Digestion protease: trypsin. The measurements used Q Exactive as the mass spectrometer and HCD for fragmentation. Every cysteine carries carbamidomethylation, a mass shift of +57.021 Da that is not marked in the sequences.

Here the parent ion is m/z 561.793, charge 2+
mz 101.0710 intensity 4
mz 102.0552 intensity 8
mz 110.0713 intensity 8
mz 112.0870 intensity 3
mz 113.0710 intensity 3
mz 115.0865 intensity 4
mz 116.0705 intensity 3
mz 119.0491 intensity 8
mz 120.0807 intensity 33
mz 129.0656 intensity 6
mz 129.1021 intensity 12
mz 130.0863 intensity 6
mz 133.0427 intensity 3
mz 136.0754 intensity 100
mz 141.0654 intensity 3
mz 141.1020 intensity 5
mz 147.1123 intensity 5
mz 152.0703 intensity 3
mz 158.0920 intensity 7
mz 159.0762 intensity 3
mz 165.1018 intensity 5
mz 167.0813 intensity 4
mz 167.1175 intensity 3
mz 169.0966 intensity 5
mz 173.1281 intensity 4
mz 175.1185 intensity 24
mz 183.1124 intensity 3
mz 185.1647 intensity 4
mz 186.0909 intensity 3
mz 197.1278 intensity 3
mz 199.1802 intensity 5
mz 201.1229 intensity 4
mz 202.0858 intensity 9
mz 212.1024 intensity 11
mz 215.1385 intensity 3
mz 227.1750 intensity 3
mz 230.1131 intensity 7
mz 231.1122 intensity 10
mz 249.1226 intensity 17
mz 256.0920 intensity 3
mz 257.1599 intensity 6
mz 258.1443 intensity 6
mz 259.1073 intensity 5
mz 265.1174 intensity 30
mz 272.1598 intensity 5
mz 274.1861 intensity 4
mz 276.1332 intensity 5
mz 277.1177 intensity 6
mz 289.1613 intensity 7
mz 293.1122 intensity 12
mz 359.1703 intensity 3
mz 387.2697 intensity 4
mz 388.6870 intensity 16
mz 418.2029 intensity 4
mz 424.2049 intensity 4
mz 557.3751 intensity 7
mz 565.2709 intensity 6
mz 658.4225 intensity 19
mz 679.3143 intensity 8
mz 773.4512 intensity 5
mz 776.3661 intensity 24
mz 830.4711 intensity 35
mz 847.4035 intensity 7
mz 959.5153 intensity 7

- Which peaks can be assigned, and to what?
  y1 +R = 175.1185 | y2 +V = 274.1861 | y3 +I = 387.2697 | y5 +GL = 557.3751 | y6 +T = 658.4225 | y7 +D = 773.4512 | y8 +G = 830.4711 | y9 +E = 959.5153 | b2 +YE = 293.1122 | y1-17 = 158.0920 | y2-17 = 257.1599 | a2 = 265.1174 | int TG-18 = 141.0654 | int TG = 159.0762 | int LI-28 = 199.1802 | int LI = 227.1750 | int TGL = 272.1598 | imm(E) = 102.0552 | imm(R-17) = 112.0870 | imm(Y) = 136.0754

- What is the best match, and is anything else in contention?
  YEGDTGLIVR [0.99]